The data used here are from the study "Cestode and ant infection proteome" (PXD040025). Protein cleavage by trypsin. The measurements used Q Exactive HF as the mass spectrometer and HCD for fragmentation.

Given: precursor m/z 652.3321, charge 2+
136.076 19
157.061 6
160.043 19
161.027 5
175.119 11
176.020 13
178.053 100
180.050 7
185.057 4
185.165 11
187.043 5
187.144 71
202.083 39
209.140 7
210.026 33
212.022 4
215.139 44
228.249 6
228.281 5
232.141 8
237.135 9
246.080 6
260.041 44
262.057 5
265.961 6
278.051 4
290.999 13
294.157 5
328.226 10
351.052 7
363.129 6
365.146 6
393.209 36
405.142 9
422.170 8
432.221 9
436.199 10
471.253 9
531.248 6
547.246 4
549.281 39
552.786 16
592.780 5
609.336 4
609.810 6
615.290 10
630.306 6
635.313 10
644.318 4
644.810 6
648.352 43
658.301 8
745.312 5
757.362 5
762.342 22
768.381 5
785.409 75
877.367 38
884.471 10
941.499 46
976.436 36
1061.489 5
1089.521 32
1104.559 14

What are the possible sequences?
1. TIIVDNTDAEGR | confident, 99%

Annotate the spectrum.
- 187.144: a(2)
- 215.139: b(2)
- 877.367: y(8)
- 976.436: y(9)
- 1089.521: y(10)
- 762.342: y(7)
- 175.119: y(1)
- 328.226: b(3)
- 432.221: y(4)
- 232.141: y(2)
- 745.312: y(7)-NH3
- 547.246: y(5)
Likely co-fragmented peptide: SNYGVHVLC[+57.0215]TR/2 at m/z 653.32, with b(2) 202.083, b(3) 365.146, b(4) 422.170, y(3) 436.199, y(4) 549.281, y(5) 648.352, b(7) 757.362, y(6) 785.409, y(8) 941.499, y(9) 1104.559